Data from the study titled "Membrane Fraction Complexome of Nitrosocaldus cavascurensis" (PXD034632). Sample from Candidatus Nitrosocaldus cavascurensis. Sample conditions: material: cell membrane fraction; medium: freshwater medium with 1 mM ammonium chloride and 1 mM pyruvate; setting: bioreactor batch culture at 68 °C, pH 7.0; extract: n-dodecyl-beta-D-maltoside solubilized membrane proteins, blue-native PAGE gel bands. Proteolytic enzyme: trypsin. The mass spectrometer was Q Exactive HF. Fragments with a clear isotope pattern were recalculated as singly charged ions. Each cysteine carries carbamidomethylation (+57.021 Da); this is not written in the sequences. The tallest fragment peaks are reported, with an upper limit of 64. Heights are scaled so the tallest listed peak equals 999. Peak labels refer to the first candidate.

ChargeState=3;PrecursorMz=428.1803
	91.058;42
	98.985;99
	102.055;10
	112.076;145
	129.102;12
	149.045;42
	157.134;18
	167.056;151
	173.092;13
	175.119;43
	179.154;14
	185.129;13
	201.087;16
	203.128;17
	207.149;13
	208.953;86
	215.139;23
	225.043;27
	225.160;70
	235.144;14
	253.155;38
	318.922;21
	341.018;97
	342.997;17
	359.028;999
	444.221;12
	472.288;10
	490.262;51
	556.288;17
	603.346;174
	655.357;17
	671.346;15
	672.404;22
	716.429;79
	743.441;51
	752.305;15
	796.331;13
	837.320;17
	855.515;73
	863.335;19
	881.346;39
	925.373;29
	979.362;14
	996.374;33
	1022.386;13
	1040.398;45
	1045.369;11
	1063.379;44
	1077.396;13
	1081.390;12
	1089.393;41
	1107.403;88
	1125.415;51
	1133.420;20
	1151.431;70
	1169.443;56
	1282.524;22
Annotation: 175.119 y1 +R | 925.373 y7 | 1040.398 y8 +D | 1169.443 y9 +E | 1022.386 y8-H2O | 1151.431 y9-H2O | 215.139 a2 | 1282.524 precursor | 102.055 immonium E
ID: IEDETFSTFR and a calcium ion in place of two protons (+37.947 Da), position not fixed by the fragments, possible, 40% / another sequence or form, possible, 60%
Precursor neutral mass: 1281.519 Da